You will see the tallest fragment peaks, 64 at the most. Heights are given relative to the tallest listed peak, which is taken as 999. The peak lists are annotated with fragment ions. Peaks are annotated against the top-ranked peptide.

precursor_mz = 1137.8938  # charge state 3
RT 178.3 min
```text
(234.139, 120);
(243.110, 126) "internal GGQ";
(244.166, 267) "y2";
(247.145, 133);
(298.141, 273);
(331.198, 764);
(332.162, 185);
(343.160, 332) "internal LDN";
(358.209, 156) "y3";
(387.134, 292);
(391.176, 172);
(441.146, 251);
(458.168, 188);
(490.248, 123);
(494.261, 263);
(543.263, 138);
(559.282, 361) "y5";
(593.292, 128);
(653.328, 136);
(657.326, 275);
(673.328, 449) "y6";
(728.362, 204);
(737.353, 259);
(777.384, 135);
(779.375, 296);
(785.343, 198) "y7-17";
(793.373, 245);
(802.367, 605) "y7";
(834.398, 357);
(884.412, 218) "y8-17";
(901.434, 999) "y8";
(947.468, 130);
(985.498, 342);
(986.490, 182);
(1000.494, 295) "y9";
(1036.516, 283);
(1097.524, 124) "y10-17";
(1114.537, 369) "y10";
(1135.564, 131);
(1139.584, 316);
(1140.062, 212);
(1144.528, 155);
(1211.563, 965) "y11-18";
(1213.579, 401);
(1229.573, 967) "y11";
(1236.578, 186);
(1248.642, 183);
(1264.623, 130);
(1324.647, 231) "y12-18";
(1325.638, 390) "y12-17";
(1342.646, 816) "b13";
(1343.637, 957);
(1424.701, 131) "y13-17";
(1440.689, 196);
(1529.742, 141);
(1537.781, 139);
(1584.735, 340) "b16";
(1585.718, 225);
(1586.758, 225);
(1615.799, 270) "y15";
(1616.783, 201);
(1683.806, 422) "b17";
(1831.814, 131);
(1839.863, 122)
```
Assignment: MSGC[Carbamidomethyl]LSGLSAHQLGGQVISSVLDNVVENSNNPK
Probability correct: 90%
Other candidates: none found
Elemental formula: C141H235N43O51S2 | Matched intensity: 48% | Cleavages seen: 13 of 32 | Protein: Acetyl-CoA acetyltransferase, cytosolic (A0A5K4F2Y1) | Organism: Schistosoma mansoni | Precursor neutral mass: 3410.660 Da

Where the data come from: The sample was obtained from Schistosoma mansoni. Proteolytic enzyme: trypsin.